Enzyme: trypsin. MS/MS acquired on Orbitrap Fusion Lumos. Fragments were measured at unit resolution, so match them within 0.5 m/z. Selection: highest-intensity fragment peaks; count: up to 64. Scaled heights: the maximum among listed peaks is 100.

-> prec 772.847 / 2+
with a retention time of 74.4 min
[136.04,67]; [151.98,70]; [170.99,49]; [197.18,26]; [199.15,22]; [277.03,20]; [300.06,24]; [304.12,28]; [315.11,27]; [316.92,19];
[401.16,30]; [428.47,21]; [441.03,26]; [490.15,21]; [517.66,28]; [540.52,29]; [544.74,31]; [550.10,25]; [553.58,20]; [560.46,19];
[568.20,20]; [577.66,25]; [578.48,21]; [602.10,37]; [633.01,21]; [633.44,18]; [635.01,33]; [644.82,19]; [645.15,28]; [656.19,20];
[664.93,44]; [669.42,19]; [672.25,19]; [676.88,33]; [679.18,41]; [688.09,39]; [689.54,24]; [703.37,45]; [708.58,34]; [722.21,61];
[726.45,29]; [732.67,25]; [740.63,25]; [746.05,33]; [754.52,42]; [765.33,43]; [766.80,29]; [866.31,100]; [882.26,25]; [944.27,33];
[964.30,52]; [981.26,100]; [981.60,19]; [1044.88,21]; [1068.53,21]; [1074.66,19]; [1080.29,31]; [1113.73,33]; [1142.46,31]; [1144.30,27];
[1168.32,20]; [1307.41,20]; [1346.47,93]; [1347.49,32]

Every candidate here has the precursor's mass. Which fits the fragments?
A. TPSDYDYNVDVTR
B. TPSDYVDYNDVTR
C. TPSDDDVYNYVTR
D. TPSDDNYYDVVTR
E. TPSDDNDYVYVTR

Choice A (TPSDYDYNVDVTR). Matched b and y ions: 10 for A, 8 for B, 5 for C, 5 for D and 5 for E.

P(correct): 99%
Explained peaks:
imm(Y)	136.04
a2	170.99
b2	199.15
b4	401.16
y4	490.15
b6	679.18
y6	703.37
y12++	722.21
y7	866.31
y8	981.26
y9	1144.30
y11	1346.47
y11 iso1	1347.49